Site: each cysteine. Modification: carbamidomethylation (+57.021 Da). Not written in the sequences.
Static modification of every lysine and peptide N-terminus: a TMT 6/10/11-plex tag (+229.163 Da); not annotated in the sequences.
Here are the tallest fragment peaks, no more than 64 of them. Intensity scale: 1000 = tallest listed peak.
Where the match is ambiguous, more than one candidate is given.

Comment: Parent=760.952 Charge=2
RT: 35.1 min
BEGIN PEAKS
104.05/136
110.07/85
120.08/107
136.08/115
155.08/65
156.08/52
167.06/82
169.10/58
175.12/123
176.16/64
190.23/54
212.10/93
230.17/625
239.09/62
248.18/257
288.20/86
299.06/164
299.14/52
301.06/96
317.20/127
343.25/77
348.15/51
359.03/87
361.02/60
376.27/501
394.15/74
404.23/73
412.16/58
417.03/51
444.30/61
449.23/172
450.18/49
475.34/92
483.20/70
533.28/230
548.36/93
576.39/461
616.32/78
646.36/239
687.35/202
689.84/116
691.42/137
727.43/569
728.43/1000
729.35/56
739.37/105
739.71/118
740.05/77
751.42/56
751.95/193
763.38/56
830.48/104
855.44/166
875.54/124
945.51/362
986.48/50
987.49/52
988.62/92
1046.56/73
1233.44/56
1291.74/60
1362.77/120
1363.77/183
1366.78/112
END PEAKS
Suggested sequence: SSELLADTVK (high, 99%)
Modified residues: only the fixed ones; Elemental formula: C61[13C]8H119N13[15N]2O22; Intensity explained: 37%; Backbone bonds with an ion: 8 of 9; Protein match: GAK system ATP-grasp enzyme (DQK91_12535, A0A6P1ZIP2); Position in protein: 14-23; Stretches of unproven order: L5-A6
Fragment matches:
* 376.27 = y1 +K
* 475.34 = y2 +V
* 576.39 = y3 +T
* 691.42 = y4 +D
* 875.54 = y6 +LA
* 988.62 = y7 +L
* 317.20 = b1 +S
* 404.23 = b2 +S
* 533.28 = b3 +E
* 646.36 = b4 +L
* 830.48 = b6 +LA
* 945.51 = b7 +D
* 1046.56 = b8 +T
* 751.95 = parent-H2O²⁺
* 230.17 = tag ion

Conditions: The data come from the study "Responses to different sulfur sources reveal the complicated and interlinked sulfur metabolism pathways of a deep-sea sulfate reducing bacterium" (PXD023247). The sample was sourced from Oceanidesulfovibrio marinus. Sample details: run type: fraction series; strain: CS1; material: cells. Cleaved with trypsin. The peptide ions were fragmented by HCD; the mass spectrometer was Q Exactive Plus.